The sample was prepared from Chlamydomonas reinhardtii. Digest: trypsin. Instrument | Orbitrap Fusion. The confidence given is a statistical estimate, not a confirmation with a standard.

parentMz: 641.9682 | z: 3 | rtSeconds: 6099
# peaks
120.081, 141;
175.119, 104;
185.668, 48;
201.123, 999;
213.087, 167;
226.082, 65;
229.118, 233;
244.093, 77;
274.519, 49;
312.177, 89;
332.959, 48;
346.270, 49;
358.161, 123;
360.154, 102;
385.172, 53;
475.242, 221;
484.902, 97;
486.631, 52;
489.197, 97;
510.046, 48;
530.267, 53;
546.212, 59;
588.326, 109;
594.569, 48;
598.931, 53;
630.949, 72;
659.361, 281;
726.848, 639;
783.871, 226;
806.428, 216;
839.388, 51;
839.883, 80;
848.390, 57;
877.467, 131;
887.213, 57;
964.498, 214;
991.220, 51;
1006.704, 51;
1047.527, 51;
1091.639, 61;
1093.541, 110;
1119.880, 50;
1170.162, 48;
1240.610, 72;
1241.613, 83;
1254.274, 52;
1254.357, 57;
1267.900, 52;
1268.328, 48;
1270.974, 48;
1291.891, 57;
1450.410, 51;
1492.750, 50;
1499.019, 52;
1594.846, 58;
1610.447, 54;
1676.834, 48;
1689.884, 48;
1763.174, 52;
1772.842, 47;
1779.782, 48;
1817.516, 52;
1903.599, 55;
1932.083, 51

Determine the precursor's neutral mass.
Neutral mass = 3 × (m/z − 1.00728) = 1922.883 Da.

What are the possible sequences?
{"DLENPDFESAFAIYHR": "99%"}

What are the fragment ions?
120.081 (imm F), 175.119 (y1), 201.123 (a2), 213.087 (PD internal), 226.082 (EN-18 internal), 229.118 (b2), 244.093 (EN internal), 312.177 (y2), 358.161 (b3), 360.154 (PDF internal), 475.242 (y3), 489.197 (PDFE internal), 588.326 (y4), 659.361 (y5), 726.848 (y12^2+), 783.871 (y13^2+), 806.428 (y6), 839.388 (y14-18^2+), 839.883 (y14-17^2+), 848.390 (y14^2+), 877.467 (y7), 964.498 (y8), 1093.541 (y9), 1240.610 (y10), 1241.613 (y10 M+1)

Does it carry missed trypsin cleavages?
No, none.

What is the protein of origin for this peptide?
glutamate synthase (ferredoxin) (CHLRE_12g514050v5, A0A2K3D3L7), residues 296 to 311.